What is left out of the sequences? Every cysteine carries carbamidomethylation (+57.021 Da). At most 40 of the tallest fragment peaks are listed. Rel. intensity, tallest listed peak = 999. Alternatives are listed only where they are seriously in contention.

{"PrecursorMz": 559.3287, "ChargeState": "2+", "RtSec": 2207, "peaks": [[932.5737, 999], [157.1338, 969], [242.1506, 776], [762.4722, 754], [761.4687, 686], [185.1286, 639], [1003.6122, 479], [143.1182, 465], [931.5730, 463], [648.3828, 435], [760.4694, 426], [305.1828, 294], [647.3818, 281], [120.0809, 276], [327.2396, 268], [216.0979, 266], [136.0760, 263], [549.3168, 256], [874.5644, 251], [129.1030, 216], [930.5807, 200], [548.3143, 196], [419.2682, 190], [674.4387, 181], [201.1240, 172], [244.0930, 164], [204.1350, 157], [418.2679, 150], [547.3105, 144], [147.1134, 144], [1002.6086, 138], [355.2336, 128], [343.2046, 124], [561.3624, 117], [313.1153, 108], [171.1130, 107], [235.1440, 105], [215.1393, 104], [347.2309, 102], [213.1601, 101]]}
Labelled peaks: y1 at 147.1134; y3 at 347.2309; y5 at 561.3624; y8 at 874.5644; y9 at 1003.6122; b2 at 244.0930; y1-H2O at 129.1030; b3-H2O at 313.1153; a2 at 216.0979
Possible peptides:
  NESILTLLSK [90%]
Mass error: +3.4 ppm | Explained intensity: 15% | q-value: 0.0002 | Measured neutral mass: 1116.643 Da

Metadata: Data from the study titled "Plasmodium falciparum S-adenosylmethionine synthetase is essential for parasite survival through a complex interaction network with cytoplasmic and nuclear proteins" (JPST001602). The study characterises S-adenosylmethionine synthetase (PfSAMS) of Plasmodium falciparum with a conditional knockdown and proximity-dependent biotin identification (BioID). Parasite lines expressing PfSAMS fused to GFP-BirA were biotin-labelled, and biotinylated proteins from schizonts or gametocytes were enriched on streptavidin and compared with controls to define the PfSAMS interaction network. Digestion was done with trypsin. Fragmentation was done with HCD.